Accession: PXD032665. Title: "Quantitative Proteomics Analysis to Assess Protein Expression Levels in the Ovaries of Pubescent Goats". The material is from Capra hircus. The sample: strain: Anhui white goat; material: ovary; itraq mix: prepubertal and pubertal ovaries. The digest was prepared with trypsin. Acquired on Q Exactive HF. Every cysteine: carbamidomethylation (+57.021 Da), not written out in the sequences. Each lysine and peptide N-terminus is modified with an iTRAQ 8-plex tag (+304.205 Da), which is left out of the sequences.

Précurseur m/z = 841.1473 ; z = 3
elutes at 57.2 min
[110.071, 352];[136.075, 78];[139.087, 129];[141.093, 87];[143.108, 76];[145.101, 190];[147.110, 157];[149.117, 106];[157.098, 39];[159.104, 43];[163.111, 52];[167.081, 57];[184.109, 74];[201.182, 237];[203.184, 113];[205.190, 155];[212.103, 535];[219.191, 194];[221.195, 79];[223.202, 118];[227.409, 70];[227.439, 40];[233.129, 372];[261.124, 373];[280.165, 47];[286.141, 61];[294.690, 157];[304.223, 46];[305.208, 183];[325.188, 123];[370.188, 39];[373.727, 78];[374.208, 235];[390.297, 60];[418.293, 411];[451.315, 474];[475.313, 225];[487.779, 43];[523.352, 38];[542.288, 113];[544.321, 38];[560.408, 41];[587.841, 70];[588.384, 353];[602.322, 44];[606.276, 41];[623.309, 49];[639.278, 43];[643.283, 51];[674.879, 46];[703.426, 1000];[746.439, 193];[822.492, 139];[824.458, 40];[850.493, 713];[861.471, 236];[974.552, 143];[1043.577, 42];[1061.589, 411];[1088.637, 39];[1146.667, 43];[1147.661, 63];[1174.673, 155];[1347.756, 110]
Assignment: LGLDFPNLPYLIDGTHK (almost certain)
Mods: only the fixed ones
Elemental formula: C104[13C]14H185N27[15N]2O31
Theoretical neutral mass: 2520.4202 Da
Precursor error: -0.0 ppm
Share of listed intensity explained: 66%
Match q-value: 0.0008
Neutral mass: 2520.420 Da
Residues the ladder does not order: L3-D4, P6-N7, P9-Y10, G14-T15
Peak labels: 110.07 [Imm-H]; 136.08 [Imm-Y]; 184.11 [internal PN-CO]; 212.10 [internal PN]; 233.13 [internal PY-CO]; 261.12 [internal PY]; 286.14 [internal GLD]; 294.69 [y2++]; 325.19 [internal PNL]; 373.73 [y4++]; 374.21 [internal LPY]; 390.30 [a1]; 418.29 [b1]; 451.32 [y1]; 475.31 [b2]; 487.78 [y6++]; 544.32 [y7++]; 560.41 [a3]; 703.43 [b4]; 746.44 [y4]; 850.49 [b5]; 861.47 [y5]; 974.55 [y6]; 1043.58 [b7-H2O]; 1061.59 [b7]; 1174.67 [b8]; 1347.76 [y9]